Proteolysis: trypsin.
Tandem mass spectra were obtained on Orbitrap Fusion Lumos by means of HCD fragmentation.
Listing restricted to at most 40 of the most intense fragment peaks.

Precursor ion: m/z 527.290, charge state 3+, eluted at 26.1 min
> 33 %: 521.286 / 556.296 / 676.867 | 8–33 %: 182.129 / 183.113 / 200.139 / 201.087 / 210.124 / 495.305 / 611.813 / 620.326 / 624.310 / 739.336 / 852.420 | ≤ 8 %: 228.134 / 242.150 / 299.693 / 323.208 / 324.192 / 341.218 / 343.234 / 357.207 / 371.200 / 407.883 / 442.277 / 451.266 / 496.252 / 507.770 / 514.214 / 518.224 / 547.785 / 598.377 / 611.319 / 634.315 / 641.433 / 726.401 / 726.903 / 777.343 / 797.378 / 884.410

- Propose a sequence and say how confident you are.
  - QVIQPATEDRPAVR, probability 0.99

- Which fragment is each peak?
  200.139: a2, 210.124: b2-H2O, 228.134: b2, 242.150: internal IQ, 299.693: y5 2+, 323.208: b3-H2O, 324.192: b3-NH3, 341.218: b3, 357.207: y6 2+, 442.277: y4, 451.266: b4-H2O, 507.770: y9 2+, 514.214: internal PATED, 521.286: p-H2O 3+, 547.785: y10-NH3 2+, 556.296: y10 2+, 598.377: y5, 611.319: y11-H2O 2+, 611.813: y11-NH3 2+, 620.326: y11 2+, 676.867: y12 2+, 726.401: y13 2+, 726.903: y13 2+ isotope
Likely also present: AELDGAYGTR/2 at m/z 526.75, with 201.087: b2, 496.252: y4, 624.310: y6, 739.336: y7, 777.343: b8, 852.420: y8